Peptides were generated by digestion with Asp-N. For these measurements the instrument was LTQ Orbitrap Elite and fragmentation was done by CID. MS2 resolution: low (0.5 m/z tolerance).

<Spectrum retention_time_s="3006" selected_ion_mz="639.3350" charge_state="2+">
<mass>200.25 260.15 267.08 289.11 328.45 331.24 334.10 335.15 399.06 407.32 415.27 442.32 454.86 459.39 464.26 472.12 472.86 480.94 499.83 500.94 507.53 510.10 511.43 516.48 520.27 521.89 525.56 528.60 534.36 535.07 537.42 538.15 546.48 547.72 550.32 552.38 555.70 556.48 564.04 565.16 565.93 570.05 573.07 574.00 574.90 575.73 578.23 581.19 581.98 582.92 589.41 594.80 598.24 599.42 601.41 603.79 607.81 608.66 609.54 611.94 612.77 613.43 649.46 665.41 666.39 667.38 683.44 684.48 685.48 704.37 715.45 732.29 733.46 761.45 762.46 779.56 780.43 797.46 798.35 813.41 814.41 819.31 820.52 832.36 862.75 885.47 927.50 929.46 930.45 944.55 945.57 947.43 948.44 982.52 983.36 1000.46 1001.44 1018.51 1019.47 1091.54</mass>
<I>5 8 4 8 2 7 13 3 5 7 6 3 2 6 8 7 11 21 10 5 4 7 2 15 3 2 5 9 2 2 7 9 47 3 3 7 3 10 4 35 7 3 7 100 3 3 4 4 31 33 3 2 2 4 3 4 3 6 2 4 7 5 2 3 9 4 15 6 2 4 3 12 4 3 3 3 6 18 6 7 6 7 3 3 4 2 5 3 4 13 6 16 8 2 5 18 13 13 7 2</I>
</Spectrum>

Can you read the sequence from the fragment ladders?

The neutral mass calculated from the precursor m/z 639.3350 and charge 2+ is 1276.655 Da.

y series | from C-terminus | start H2O + H+ (19.018):
y2 260.15: +241.13 = perhaps K/Q + L/I (order unknown)
y3 331.24: +71.09 = A
y4 459.39: +128.15 = K/Q
y6 683.44: +224.05 = perhaps H + S (order unknown)
y7 797.46: +114.02 = N
y8 944.55: +147.09 = F
y9 1091.54: +146.99 = F
MH+ exceeds the last y ion by 186.12, corresponding to perhaps W, or A + D, or E + G, or S + V (order unknown)

In the b series, reading runs from the N-terminus and begins at a proton (1.007):
b? 334.10: +333.09 = perhaps F + W, or M(+15.99) + W (order unknown)
b? 732.29: +398.19 = a gap of unknown composition
b? 819.31: +87.02 = S
b? 947.43: +128.12 = K/Q
b? 1018.51: +71.08 = A
Between the last b ion and the whole peptide (MH+ - H2O): 241.14 = perhaps K/Q + L/I (order unknown)

b 732.29 plus y 683.44 differs from the neutral mass plus two protons by 137.06 = H

These singly charged ions give only part of the sequence: {186.12}FFNHS(K/Q)A{241.13}.

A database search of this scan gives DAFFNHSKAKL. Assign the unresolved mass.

186.12 = DA (calculated 186.064)
241.13 = KL (calculated 241.179)
Whole peptide: calculated 1276.656 Da, measured 1276.655.

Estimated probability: 0.99
Ions assigned: y2 (260.15) | y3 (331.24) | b3 (334.10) | y4-17 (442.32) | y4 (459.39) | y8(2+) (472.86) | y5 or y9(2+) (546.48) | b10(2+) (574.00) | b5-17 (578.23) | y10(2+) (581.98) | y6-18 (665.41) | y6-17 (666.39) | y6-17 isotope (667.38) | y6 (683.44) | y6 isotope (684.48) | b6 (732.29) | b6 isotope (733.46) | y7-17 (780.43) | y7 (797.46) | y7 isotope (798.35) | b7 (819.31) | y8-17 (927.50) | b8-18 (929.46) | b8-17 (930.45) | y8 (944.55) | y8 isotope (945.57) | b8 (947.43) | b8 isotope (948.44) | b9-18 (1000.46) | b9 (1018.51) | b9 isotope (1019.47) | y9 (1091.54)